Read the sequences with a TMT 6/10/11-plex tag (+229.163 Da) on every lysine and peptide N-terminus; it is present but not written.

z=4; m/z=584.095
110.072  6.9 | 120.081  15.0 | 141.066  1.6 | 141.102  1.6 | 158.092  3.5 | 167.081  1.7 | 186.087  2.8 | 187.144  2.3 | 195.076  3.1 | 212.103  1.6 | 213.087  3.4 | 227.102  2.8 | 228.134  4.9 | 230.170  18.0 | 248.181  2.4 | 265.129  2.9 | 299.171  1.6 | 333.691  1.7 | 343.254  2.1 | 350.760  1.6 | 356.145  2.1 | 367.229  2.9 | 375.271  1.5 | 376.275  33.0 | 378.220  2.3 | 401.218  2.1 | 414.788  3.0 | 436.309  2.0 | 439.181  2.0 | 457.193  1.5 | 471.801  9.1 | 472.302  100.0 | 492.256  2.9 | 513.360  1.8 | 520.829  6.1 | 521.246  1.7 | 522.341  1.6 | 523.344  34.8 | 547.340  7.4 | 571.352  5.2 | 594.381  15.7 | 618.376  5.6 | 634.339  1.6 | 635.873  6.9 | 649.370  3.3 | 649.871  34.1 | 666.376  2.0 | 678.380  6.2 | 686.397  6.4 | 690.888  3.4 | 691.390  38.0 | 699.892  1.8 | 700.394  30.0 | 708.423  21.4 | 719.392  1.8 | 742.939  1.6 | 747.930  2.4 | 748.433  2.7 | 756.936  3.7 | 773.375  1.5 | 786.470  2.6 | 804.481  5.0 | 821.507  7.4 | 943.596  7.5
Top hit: LKGADPEETILNAFK (99%)
Mods: only the fixed ones; Chemical formula: C98[13C]12H180N21[15N]3O30; Intensity explained: 78%; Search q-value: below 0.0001; Neutral mass: 2332.351 Da; Residues whose order the peaks leave open: G3-A4
Peak assignments: b5 2+ = 472.302, y4-NH3 = 691.390, y2 = 523.344, b8 2+ = 649.871, y1 = 376.275, b9 2+ = 700.394, y4 = 708.423, whole tag = 230.170, y3 = 594.381, immonium F = 120.081, b5 = 943.596, y5 = 821.507, b6 2+ = 520.829, y5-NH3 = 804.481, internal-LN = 228.134, b10 2+ = 756.936, internal-NA-CO = 158.092, internal-DP = 213.087, b4 2+ = 414.788, internal-NA = 186.087, internal-PE = 227.102, b10-H2O 2+ iso1 = 748.433, b10-H2O 2+ = 747.930, b1 = 343.254, internal-PEE = 356.145, internal-LNA = 299.171, b2 2+ = 350.760, internal-PEET = 457.193

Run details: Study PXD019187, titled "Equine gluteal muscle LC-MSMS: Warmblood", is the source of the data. Sample origin: Equus caballus. Sample conditions: strain: Warmblood; material: gluteus medius muscle; mixed groups: myofibrillar myopathy and control horses in one TMT10 set; extract: RIPA buffer protein extract, tryptic peptides. The sample was digested using trypsin. MS/MS acquired on Q Exactive HF.